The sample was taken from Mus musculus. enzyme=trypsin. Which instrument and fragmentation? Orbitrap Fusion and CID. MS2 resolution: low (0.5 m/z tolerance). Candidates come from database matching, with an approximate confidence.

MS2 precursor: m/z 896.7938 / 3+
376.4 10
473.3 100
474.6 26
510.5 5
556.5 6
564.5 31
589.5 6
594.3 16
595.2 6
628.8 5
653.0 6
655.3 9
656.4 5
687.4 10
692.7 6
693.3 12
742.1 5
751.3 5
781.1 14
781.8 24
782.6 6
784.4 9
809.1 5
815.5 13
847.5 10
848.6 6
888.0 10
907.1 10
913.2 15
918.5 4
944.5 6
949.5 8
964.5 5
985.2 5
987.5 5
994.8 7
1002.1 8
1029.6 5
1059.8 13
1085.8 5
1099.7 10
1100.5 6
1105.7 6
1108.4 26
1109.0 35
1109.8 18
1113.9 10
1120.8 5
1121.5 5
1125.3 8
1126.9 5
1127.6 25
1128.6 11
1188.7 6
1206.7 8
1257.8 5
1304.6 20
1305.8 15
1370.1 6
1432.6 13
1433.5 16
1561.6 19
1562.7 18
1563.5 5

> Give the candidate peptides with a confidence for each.
(tmt)-GFS(ph)FVASSLVQEPSQQDVPK(tmt)
Posterior probability: 90%

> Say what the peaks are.
376.4 [y1 +K(tmt)]; 473.3 [y2 +P]; 687.4 [y4 +DV]; 815.5 [y5 +Q]; 1127.6 [y8 +PSQ]; 564.5 [y8^2]; 628.8 [y9^2 +E]; 693.3 [y10^2 +Q]; 847.5 [b5]; 918.5 [b6 +A]; 1304.6 [b10]; 653.0 [b10^2]; 1432.6 [b11 +Q]; 1561.6 [b12 +E]; 781.8 [b12^2]; 1109.0 [b18^2]; 987.5 [b7-H2O]; 1206.7 [b10-H3PO4]; 781.1 [b13-H3PO4^2]; 1059.8 [b18-H3PO4^2]; 1099.7 [b18-H2O^2]; 848.6 [b5 13C]; 1128.6 [y8 13C]; 1305.8 [b10 13C]; 1562.7 [b12 13C]

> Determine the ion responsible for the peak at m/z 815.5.
That's y5 at m/z 815.5, in other words the last 5 residues (QDVPK), charge 1+.

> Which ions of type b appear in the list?
b5, b6, b10, b11, b12 and b18.

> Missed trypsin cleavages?
None were missed.

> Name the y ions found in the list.
y1, y2, y4, y5, y8, y9 and y10.